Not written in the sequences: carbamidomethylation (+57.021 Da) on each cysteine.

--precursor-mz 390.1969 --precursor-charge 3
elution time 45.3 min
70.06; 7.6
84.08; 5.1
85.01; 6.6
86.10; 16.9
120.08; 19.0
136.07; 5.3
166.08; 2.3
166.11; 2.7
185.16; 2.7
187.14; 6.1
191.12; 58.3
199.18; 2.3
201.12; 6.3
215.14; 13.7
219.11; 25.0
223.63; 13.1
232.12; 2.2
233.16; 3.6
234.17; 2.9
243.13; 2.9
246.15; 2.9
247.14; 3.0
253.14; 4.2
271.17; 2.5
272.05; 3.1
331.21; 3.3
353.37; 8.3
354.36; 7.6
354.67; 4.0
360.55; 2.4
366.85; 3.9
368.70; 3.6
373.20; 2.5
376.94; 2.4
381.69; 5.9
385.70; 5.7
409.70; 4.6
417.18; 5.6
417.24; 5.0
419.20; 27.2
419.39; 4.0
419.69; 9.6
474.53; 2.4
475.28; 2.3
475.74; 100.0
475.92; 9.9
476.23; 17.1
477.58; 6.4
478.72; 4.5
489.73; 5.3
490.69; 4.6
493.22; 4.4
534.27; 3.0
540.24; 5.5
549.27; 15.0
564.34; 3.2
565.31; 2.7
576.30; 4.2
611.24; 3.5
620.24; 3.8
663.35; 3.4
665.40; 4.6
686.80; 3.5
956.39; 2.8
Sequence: AFLEFDDRR (firm)
PTMs: none
Formula: C52H77N15O16
Theoretical neutral mass: 1167.5673 Da
Precursor error: +1.4 ppm
Backbone bonds with an ion: 6 of 8
Protein: Serine/arginine-rich splicing factor 7 (L484_027802, W9RD44)
Measured neutral mass: 1167.569 Da
Peptide ends: one end was not made by the enzyme
Residues the ladder does not order: F5-D6
Assignments: 86.10 immonium L/I, 120.08 immonium F, 166.11 y2^2, 191.12 a2, 215.14 internal LE-28, 219.11 b2, 223.63 y3^2, 243.13 internal LE, 354.67 y5^2, 419.20 y6^2, 475.74 y7^2, 549.27 y8^2

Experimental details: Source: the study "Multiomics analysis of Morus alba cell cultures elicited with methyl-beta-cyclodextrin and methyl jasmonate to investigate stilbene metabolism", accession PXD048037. This one is from Morus alba. Recorded for this sample: material: suspension culture cells; extract: total protein, phenol extraction, tryptic digest. Digestion protease: trypsin. Instrument used: 6550 iFunnel Q-TOF LC/MS. Fragmentation used: CID.